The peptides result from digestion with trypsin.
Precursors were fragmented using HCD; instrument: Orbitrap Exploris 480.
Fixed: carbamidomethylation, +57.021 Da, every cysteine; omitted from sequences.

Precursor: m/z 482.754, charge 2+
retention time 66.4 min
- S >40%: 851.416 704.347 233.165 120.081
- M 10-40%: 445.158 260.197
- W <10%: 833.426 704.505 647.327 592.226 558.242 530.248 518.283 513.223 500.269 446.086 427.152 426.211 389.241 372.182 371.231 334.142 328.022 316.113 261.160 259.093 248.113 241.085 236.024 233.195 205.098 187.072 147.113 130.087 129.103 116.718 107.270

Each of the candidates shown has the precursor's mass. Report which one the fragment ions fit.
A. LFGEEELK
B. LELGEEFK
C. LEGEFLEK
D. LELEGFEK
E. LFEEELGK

Choose A, LFGEEELK. Looking at matched b and y ions, we get 9 for A, 3 for B, 4 for C, 3 for D and 5 for E.

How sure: 0.99
Explained peaks: y6 at 704.347, immonium F at 120.081, a2 at 233.165, y7 at 851.416, int GEEE at 445.158, y2 at 260.197, b2 at 261.160, y1 at 147.113, y4 at 518.283, int EE at 259.093, int GE at 187.072, int GEE at 316.113, y5 at 647.327, y1-18 at 129.103, y3 at 389.241, y7^2 at 426.211, y3-18 at 371.231, y4-18 at 500.269, y1-17 at 130.087, int FG at 205.098, int FGE at 334.142